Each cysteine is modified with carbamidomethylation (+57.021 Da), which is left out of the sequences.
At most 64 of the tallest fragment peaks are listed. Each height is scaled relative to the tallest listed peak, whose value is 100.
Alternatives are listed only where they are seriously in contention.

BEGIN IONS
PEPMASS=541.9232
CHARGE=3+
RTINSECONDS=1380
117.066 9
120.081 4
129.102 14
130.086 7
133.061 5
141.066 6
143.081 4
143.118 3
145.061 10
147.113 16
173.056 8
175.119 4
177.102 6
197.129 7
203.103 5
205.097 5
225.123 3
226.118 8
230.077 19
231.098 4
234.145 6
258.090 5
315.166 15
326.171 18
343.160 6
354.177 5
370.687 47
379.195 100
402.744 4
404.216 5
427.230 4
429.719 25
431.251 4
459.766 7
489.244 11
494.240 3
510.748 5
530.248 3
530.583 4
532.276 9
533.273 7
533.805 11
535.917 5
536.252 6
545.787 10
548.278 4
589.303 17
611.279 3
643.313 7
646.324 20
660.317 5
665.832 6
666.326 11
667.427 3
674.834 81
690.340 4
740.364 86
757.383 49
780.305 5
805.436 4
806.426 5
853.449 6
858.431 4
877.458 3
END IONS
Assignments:
a2 117.066
y1-H2O 129.102
y1-NH3 130.086
b2 145.061
y1 147.113
y2 234.145
b3-H2O 258.090
NSI internal 315.166
y9++ 489.244
prec-H2O+++ 535.917
prec-NH3+++ 536.252
y10++ 545.787
y11++ 589.303
y12++ 646.324
y13-H2O++ 665.832
y13-NH3++ 666.326
y13++ 674.834
y7 690.340
Leading candidate: GSMGNSIMRPNSSASK
Confidence: 0.99
Not ruled out: -
PTMs: none; Precursor mass error: -1.7 ppm; Cleavages seen: 9 of 15; From protein: Zinc finger protein 462 (ZNF462, Q96JM2); Position in protein: 322-337; Species: Homo sapiens; Neutral mass: 1622.748 Da

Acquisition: Sampled organism(s): Homo sapiens. Experimental condition: strain: U2OS; treatment: hydroxyurea; time: 2 h; extract: His10-SUMO-2 conjugate purification (denaturing). Digestion of the proteins employed trypsin. Fragmentation mode: HCD.